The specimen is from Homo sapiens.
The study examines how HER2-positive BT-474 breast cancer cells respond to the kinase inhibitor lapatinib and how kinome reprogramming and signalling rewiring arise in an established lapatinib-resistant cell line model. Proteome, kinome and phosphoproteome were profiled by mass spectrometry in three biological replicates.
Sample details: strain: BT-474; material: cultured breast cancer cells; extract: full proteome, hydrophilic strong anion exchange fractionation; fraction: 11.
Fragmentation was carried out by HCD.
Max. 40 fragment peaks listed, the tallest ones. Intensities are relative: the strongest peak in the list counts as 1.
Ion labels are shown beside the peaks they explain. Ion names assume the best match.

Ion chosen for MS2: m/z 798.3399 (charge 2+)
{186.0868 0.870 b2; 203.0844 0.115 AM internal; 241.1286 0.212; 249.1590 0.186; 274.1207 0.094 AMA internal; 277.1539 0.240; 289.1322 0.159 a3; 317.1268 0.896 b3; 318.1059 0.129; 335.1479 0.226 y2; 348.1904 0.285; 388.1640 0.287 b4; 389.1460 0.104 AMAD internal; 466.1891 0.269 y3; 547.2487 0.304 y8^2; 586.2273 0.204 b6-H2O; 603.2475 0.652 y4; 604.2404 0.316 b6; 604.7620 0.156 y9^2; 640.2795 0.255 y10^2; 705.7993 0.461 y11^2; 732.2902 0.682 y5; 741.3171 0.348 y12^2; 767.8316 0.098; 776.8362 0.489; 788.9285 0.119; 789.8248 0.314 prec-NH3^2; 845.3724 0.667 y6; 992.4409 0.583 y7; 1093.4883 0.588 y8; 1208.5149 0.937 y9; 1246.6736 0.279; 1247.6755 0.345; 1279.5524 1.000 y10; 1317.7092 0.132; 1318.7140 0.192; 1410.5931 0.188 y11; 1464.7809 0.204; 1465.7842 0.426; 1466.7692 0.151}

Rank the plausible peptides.
(+43.01)-AAMADTFLEHMC(+57.02)R
How sure: 99%
Next best: none in contention

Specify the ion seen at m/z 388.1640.
Peak m/z 388.1640 -> b4: the first 4 residues (AAMA), charge 1+.

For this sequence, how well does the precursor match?
Compared with the calculated m/z (798.3418), the error amounts to -2.4 ppm.

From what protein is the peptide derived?
Pyruvate kinase PKM (PKM, P14618), residues 20 to 32.